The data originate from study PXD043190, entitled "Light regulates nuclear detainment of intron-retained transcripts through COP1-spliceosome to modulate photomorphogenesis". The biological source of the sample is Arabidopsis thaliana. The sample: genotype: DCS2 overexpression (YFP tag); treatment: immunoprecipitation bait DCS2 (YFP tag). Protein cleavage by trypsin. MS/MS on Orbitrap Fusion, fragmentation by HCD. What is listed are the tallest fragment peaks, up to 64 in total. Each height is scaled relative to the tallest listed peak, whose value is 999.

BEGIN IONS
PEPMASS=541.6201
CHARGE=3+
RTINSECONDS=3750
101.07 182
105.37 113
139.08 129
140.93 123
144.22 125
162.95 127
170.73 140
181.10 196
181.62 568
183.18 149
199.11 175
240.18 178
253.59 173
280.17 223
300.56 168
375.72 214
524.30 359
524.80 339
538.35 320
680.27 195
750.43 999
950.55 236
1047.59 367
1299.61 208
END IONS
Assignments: 750.43 (y6) | 1047.59 (y9) | 524.30 (y9^2) | 538.35 (y4) | 950.55 (y8) | 375.72 (y6^2) | 101.07 (imm(Q))
Interpretation: SSQSSVPTVPDHLLR
Confidence: 90%
Competing matches: none close
Modifications: none; Theoretical neutral mass: 1621.8424 Da; Error: -2.4 ppm; Share of listed intensity explained: 45%; Bond coverage: 4 of 14; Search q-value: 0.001